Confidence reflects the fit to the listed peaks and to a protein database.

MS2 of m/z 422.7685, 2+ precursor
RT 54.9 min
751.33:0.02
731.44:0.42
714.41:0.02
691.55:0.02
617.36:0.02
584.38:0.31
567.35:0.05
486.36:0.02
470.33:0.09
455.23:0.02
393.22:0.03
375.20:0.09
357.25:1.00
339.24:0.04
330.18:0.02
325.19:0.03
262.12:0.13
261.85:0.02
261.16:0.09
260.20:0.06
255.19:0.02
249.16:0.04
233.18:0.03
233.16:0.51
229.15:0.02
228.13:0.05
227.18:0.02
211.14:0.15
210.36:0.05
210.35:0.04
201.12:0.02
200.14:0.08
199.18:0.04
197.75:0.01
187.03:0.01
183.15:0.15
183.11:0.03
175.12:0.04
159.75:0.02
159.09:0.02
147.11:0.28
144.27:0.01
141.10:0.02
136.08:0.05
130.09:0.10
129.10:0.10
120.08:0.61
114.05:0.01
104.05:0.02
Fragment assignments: y1 (147.11), y2 (260.20), y3 (357.25), y4 (470.33), y5 (584.38), y6 (731.44), b2 (261.16), b3 (375.20), y1-18 (129.10), y1-17 (130.09), y3-18 (339.24), y5-17 (567.35), y6-17 (714.41), a2 (233.16), int. IP-28 (183.15), int. NI-28 (200.14), int. IP (211.14), int. NI (228.13), int. FN (262.12), int. NIP (325.19), imm(F) (120.08)
Ranked matches:
- LFNIPIK (0.99)
Modifications: none | Intensity explained: 87% | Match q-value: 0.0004 | From protein: Nicotinate phosphoribosyltransferase (LOC116290418, A0A6P8HA28) | Residues: 197-203 | Measured neutral mass: 843.522 Da

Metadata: Species sampled: Actinia fragacea. Conditions of this sample: material: nematocysts; extract: SDT buffer protein extract, trypsin digest. Proteins were proteolysed with trypsin. Instrument for these spectra: Q Exactive HF.